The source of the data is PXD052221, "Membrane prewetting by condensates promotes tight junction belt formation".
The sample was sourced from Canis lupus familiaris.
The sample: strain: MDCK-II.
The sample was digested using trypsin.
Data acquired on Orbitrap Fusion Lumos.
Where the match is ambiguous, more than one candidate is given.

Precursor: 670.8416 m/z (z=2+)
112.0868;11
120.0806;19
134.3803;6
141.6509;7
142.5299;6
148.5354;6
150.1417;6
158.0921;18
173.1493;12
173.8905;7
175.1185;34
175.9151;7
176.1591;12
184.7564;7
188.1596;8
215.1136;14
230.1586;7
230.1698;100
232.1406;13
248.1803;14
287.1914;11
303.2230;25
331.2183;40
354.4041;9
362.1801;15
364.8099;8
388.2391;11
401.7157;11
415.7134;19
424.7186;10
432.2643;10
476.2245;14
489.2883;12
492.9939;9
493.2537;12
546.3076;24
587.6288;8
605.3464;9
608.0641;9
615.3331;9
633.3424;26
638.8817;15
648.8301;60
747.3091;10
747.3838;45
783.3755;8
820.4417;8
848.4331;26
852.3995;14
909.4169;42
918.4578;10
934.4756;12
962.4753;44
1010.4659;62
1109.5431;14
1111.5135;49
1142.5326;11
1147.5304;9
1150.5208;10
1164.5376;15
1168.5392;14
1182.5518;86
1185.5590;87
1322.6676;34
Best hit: [+229.1629]-TTGGSNTNFGR, 99%
PTMs: a TMT 6/10/11-plex tag on the N-terminus; Monoisotopic mass: 1339.6683 Da; Precursor mass error: +0.2 ppm; Backbone bonds with an ion: 10 of 10; Protein's organism: Canis lupus; Neutral mass: 1339.669 Da; Cleavage: one end was not made by the enzyme; Order not fixed by the main ion series: none
Fragment assignments: [(230.1698, "intact tag"), (1010.4659, "y10"), (747.3838, "b6"), (962.4753, "b8"), (909.4169, "y9"), (331.2183, "b1"), (175.1185, "y1"), (848.4331, "b7"), (633.3424, "b5"), (303.2230, "a1"), (546.3076, "b4"), (120.0806, "immonium F"), (158.0921, "y1-NH3"), (362.1801, "y3-NH3"), (852.3995, "y8"), (1109.5431, "b9"), (476.2245, "y4-NH3"), (215.1136, "y2-NH3"), (232.1406, "y2"), (489.2883, "b3"), (493.2537, "y4"), (934.4756, "a8"), (112.0868, "immonium R-NH3"), (432.2643, "b2"), (615.3331, "b5-H2O"), (605.3464, "a5"), (820.4417, "a7")]